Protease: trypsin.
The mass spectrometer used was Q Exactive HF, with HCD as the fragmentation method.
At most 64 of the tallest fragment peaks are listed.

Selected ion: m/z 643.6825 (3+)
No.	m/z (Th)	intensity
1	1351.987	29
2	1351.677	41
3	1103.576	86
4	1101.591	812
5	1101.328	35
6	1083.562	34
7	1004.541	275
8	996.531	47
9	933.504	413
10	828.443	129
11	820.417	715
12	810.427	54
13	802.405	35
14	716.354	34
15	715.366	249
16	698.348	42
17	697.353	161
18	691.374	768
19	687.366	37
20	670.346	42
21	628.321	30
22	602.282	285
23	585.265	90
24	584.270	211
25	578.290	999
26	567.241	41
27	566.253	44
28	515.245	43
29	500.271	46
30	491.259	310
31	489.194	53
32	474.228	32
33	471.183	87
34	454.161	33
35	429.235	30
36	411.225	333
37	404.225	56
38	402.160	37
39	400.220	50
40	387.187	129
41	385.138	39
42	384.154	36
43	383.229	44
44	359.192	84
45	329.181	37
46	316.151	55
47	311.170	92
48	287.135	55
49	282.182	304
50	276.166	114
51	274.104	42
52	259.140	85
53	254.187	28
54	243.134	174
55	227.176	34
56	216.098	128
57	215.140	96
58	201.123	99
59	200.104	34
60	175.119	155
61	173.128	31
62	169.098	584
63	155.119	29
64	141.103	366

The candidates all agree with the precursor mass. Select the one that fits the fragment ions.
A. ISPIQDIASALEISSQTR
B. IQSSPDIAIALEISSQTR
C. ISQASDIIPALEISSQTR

C, namely ISQASDIIPALEISSQTR.

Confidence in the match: firm, 99%
Peak assignments: y5 (578.290) | y10 (1101.591) | y6 (691.374) | y7 (820.417) | int. PA (169.098) | y8 (933.504) | int. PA-CO (141.103) | int. PALE (411.225) | y4 (491.259) | int. IPA (282.182) | b6 (602.282) | y9 (1004.541) | b7 (715.366) | b6-H2O (584.270) | int. LE (243.134) | b7-H2O (697.353) | y1 (175.119) | int. ASDI (387.187) | b8 (828.443) | int. SQ (216.098) | y2 (276.166) | b2 (201.123) | int. LE-CO (215.140) | b3-H2O (311.170) | y2-NH3 (259.140) | y3 (404.225) | int. SQA (287.135) | int. SDI (316.151) | b8-H2O (810.427) | b4 (400.220) | b10 (996.531) | b7-NH3 (698.348) | int. ASD (274.104) | b3 (329.181) | a7 (687.366) | int. QASD (402.160) | y7-H2O (802.405) | int. II (227.176) | int. QA (200.104) | y4-NH3 (474.228) | a2 (173.128) | int. SDII (429.235)